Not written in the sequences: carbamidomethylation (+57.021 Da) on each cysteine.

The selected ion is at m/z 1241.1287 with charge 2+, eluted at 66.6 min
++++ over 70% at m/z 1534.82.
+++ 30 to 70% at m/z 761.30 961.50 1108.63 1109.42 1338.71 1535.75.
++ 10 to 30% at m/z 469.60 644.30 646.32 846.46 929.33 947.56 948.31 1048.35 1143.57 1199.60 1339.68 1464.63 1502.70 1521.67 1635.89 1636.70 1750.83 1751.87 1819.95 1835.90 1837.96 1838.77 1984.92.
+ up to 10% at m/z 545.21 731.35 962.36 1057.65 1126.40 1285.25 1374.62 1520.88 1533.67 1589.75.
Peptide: VGLVQFSDTPVTEFSLDTYQTK[+6.0201]
Estimated probability: 99%
Intensity explained: 80%
From protein: Collagen alpha-3(VI) chain (Col6a3, E9PWQ3)
Organism: Mus musculus
Residues whose order the peaks leave open: V1-Q5, P10-V11, T12-E13, S15-L16, Y19-K22
Peak annotations: 545.21 (y4); 644.30 (b6); 646.32 (y5); 731.35 (b7); 761.30 (y6); 846.46 (b8); 947.56 (b9); 961.50 (y8); 962.36 (y8 13C); 1108.63 (y9); 1126.40 (b11-NH3); 1143.57 (b11); 1338.71 (y11); 1339.68 (y11 13C); 1502.70 (b14-H2O); 1520.88 (b14); 1534.82 (y13); 1535.75 (y13 13C); 1589.75 (b15-H2O); 1635.89 (y14); 1636.70 (y14 13C); 1750.83 (y15); 1751.87 (y15 13C); 1819.95 (y16-H2O); 1835.90 (b17); 1837.96 (y16); 1838.77 (y16 13C); 1984.92 (y17)

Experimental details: The sample material stems from Mus musculus. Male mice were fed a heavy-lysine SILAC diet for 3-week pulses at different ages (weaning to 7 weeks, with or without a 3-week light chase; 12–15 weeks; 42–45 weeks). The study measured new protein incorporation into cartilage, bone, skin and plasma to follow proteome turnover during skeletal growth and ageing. The sample: treatment: pulsed SILAC heavy lysine diet. Digest: trypsin. Ions fragmented via CID. Low-resolution MS/MS; allow 0.5 m/z on fragment masses.